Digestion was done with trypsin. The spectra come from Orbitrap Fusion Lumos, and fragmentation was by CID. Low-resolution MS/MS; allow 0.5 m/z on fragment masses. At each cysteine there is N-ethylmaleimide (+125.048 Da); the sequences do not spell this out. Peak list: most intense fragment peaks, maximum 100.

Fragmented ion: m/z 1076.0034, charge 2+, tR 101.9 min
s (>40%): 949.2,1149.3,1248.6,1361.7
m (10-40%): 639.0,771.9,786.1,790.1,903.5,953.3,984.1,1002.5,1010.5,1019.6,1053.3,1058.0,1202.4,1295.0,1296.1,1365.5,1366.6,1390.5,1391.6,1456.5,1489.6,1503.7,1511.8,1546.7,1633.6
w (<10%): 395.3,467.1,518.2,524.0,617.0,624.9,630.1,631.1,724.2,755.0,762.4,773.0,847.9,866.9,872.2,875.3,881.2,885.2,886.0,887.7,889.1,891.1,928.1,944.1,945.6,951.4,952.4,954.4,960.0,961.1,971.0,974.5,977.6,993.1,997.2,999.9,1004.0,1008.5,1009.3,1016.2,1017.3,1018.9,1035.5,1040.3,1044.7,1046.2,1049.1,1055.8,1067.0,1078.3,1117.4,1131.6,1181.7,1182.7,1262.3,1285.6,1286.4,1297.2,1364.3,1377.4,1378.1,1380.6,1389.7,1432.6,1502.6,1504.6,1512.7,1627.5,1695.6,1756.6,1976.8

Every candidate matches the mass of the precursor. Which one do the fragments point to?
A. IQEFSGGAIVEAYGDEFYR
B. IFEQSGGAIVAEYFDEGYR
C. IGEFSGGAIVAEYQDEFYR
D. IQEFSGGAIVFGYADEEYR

B - IFEQSGGAIVAEYFDEGYR. Matched b and y ions stand at 20 for A, 27 for B, 8 for C and 17 for D.

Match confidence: 99%
Fragment assignments:
- 395.3: y3
- 524.0: y4
- 639.0: y5
- 786.1: y6
- 949.2: y7
- 1078.3: y8
- 1149.3: y9
- 1248.6: y10
- 624.9: y10^2
- 1361.7: y11
- 1432.6: y12
- 1489.6: y13
- 1546.7: y14
- 1633.6: y15
- 1019.6: y18^2
- 518.2: b4
- 790.1: b8
- 903.5: b9
- 1002.5: b10
- 1202.4: b12
- 1365.5: b13
- 1627.5: b15
- 1756.6: b16
- 1976.8: b18
- 1010.5: y18-H2O^2
- 885.2: b9-H2O
- 762.4: a8
- 875.3: a9
- 974.5: a10
- 1067.0: parent-H2O^2
- 886.0: b9-H2O 13C
- 1366.6: b13 13C